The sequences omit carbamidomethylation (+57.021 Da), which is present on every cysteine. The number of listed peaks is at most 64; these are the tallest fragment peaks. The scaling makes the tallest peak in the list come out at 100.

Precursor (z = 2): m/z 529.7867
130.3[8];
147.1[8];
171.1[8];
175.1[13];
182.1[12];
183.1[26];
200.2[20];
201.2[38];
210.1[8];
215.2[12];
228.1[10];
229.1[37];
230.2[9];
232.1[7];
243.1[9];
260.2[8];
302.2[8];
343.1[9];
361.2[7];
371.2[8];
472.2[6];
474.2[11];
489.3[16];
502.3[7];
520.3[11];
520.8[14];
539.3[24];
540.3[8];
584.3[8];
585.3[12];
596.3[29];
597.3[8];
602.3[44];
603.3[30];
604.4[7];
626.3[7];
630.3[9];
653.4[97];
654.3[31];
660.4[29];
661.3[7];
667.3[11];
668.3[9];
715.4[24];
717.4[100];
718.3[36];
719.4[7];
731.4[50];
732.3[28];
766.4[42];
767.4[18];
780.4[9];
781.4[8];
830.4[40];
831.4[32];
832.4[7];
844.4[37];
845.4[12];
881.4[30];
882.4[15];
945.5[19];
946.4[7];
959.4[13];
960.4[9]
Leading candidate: IDIGGPAM[Oxidation]LR
ID confidence: 0.99
Chemical formula: C45H79N13O14S | Error: -0.2 ppm | Intensity explained: 36% | Backbone bonds with an ion: 6 of 9 | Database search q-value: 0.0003 | Protein match: Bifunctional purine biosynthesis protein PurH (purH, Q116T4) | Position in protein: 124-133 | Residues whose order the peaks leave open: P6-L9
Matched peaks: {"y_1 +R": 175.1, "y_5": 603.3, "y_5²⁺": 302.2, "y_6 +G": 660.4, "y_7 +G": 717.4, "y_8 +I": 830.4, "y_9 +D": 945.5, "b_2 +ID": 229.1, "y_4-NH3": 489.3, "y_5-H2O": 585.3, "a_2": 201.2, "a_4": 371.2, "a_7": 596.3, "parent-H2O²⁺": 520.8, "y_5 iso1": 604.4, "y_6 iso1": 661.3, "y_7 iso1": 718.3, "y_9 iso1": 946.4}

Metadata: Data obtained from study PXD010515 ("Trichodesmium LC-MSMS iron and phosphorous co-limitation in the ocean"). organism=Trichodesmium erythraeum IMS101. Conditions of this sample: strain: IMS101. The protease used was trypsin. MS used: Orbitrap Fusion. Fragment masses are of low resolution, good to about 0.5 m/z.